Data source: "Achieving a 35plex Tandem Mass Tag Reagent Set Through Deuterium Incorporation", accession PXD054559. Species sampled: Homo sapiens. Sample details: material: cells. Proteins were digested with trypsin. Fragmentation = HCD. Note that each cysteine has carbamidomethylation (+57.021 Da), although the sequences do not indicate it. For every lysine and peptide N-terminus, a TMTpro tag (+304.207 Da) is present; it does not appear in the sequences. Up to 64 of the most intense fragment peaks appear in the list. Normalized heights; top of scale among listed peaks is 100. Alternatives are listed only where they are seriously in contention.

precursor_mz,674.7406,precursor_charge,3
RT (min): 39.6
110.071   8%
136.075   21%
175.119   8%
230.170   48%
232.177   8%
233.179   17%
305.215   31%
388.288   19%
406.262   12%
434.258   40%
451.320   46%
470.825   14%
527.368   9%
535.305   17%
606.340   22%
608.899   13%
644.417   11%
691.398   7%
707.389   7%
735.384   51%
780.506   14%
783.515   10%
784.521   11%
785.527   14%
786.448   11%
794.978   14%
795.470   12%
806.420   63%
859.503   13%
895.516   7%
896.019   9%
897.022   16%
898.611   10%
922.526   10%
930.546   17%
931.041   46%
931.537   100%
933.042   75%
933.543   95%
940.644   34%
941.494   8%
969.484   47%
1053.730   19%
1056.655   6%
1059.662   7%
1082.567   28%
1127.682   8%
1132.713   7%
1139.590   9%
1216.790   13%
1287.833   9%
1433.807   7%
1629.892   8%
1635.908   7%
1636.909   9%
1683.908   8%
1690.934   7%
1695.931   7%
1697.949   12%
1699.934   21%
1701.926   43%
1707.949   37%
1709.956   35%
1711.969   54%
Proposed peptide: ETAEAYLGKK
Certainty: 0.99
Molecular formula: C73[13C]21H155N15[15N]6O26
Theoretical neutral mass: 2021.1979 Da
Precursor mass error: +1.0 ppm
Share of listed intensity explained: 39%
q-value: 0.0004
Protein's organism: Homo sapiens
Precursor neutral mass: 2021.200 Da
Marked peaks: y1 451.320 | y3 940.644 | y3^2 470.825 | y4 1053.730 | y4^2 527.368 | y5 1216.790 | y5^2 608.899 | y6 1287.833 | y6^2 644.417 | y9^2 794.978 | b1 434.258 | b2 535.305 | b3 606.340 | b4 735.384 | b5 806.420 | b6 969.484 | b7 1082.567 | b8 1139.590 | b9^2 786.448 | a1 406.262 | a4 707.389 | a6 941.494 | Imm-Y 136.075 | tag ion 305.215